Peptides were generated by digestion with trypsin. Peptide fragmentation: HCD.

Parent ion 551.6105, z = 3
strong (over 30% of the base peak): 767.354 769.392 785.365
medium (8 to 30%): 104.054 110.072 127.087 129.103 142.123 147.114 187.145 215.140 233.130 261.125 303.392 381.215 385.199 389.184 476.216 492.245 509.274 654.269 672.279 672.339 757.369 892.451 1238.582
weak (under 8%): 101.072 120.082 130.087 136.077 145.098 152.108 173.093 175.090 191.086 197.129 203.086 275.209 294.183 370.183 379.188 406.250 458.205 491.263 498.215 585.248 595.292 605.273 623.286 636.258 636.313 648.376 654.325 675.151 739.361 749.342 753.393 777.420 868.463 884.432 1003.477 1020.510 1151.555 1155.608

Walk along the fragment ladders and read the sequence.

Precursor record: m/z 551.6105 | charge 3+ | neutral mass 1651.810 Da.

y series | from C-terminus | start H2O + H+ (19.018):
y1 147.114: +128.096 = K
y2 294.183: +147.069 = F
y3 381.215: +87.032 = S
y4 509.274: +128.059 = Q
y5 672.339: +163.065 = Y
y6 769.392: +97.053 = P
y7 868.463: +99.071 = V
y 1155.608: +287.145 = maybe M + R, or T + W; order not shown
The gap from the last y ion to the whole peptide (MH+) is 497.21, which corresponds to a gap, not read here

b series, reading in from the N-terminus, initial value a proton (1.007):
b 498.215: +497.208 = a gap, not read here
b 585.248: +87.033 = S
b 672.279: +87.031 = S
b 785.365: +113.086 = L/I
b 884.432: +99.067 = V

From these steps alone: {497.208}SSLVPYQSFK. Each L may be isoleucine.

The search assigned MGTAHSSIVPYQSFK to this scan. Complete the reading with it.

- MGTAH: calculated 497.206, observed 497.208
Whole peptide: calculated 1651.803 Da, measured 1651.810.

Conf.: confident, 99%
Annotation:
  769.392 y6
  785.365 b8
  767.354 b8-H2O
  104.054 immonium M
  672.339 y5
  672.279 b7
  654.269 b7-H2O
  381.215 y3
  389.184 internal-PYQ
  147.114 y1
  385.199 y6++
  509.274 y4
  129.103 y1-H2O
  476.216 internal-PYQS
  233.130 internal-PY-CO
  110.072 immonium H
  492.245 y4-NH3
  757.369 a8
  261.125 internal-PY
  585.248 b6
  498.215 b5
  197.129 internal-VP
  868.463 y7
  884.432 b9
  130.087 y1-NH3
  294.183 y2
  120.082 immonium F
  101.072 immonium Q
  654.325 y5-H2O
  1155.608 y10
  145.098 internal-TA-CO
  173.093 internal-TA
  136.077 immonium Y
  623.286 internal-PYQSF
  491.263 y4-H2O
Likely co-fragmented peptide: LTAMSMQDEELMKK (3+), giving b2 215.140, y2 275.209, y3 406.250, y5 648.376, y6 777.420, y7 892.451, y8 1020.510, y9 1151.555, y10 1238.582